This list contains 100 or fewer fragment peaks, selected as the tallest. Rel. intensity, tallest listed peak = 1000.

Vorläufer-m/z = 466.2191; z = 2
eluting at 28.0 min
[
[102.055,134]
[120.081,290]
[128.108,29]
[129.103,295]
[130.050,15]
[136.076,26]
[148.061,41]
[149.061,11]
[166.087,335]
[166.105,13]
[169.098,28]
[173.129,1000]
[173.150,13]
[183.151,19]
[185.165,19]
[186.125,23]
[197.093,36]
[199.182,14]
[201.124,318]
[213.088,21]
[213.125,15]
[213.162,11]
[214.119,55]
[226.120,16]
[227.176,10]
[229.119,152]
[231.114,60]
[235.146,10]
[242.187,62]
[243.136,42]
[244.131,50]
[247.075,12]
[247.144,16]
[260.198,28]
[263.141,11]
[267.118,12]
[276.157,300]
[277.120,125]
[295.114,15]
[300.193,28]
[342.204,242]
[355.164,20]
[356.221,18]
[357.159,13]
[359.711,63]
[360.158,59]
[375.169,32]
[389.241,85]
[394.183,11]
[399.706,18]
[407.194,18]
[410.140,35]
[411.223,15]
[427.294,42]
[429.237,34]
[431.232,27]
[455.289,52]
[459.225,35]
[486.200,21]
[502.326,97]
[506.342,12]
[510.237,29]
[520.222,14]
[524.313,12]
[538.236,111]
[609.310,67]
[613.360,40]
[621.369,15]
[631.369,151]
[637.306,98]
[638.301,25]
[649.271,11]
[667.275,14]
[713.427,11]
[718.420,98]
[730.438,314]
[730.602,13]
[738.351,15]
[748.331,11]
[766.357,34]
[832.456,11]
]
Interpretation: KDMYVEF
How sure: confident
Monoisotopic mass: 930.4157 Da
Share of listed intensity explained: 24%
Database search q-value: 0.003
Stretches of unproven order: K1-D2
Fragment ions: 102.055 is imm E | 120.081 is imm F | 136.076 is imm Y | 166.087 is y1 | 226.120 is b2-H2O | 244.131 is b2 | 277.120 is y2-H2O | 357.159 is b3-H2O | 375.169 is b3 | 394.183 is int(MYV) | 410.140 is int(DMY) | 520.222 is b4-H2O | 538.236 is b4 | 609.310 is a5 | 637.306 is b5 | 748.331 is b6-H2O

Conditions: Organism: Desulfofundulus sp. TPOSR. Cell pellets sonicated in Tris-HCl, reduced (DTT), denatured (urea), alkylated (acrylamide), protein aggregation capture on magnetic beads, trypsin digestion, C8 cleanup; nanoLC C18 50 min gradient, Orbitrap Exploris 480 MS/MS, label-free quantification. Cleavage enzyme: trypsin. Mass spectrometer Orbitrap Exploris 480, fragmentation HCD.